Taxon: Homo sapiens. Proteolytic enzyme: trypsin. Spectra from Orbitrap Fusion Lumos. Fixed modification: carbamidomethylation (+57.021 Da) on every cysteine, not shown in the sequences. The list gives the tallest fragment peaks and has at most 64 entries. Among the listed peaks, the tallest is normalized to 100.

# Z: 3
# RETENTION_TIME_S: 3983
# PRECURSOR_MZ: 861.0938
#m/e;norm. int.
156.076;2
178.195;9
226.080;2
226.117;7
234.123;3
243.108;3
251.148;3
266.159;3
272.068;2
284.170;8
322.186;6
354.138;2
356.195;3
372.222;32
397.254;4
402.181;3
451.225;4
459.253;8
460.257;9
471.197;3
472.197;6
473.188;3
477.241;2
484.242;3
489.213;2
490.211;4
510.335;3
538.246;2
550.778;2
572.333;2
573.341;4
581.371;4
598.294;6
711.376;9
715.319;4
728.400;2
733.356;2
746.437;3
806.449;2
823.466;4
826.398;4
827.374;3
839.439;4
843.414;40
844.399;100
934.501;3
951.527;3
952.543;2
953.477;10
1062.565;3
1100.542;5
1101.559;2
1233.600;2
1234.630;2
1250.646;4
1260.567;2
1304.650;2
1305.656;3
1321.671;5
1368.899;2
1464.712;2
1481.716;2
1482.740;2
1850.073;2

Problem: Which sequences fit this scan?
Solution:
1. LAHEFLQNFCAGNQQNQALLHK, very high, 99%

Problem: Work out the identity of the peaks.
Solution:
284.170,y2
397.254,y3
510.335,y4
581.371,y5
823.466,y7
951.527,y8
1250.646,y11
1321.671,y12
1481.716,y13
322.186,b3
451.225,b4
226.117,b4++
598.294,b5
711.376,b6
356.195,b6++
839.439,b7
953.477,b8
477.241,b8++
1100.542,b9
550.778,b9++
1260.567,b10
266.159,y2-H2O
806.449,y7-NH3
934.501,y8-NH3
1062.565,y9-NH3
1304.650,y12-NH3
243.108,int(AGN)
1305.656,y12-NH3 isotope

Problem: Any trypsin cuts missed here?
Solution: It has none.

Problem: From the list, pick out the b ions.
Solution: b3, b4, b5, b6, b7, b8, b9 and b10.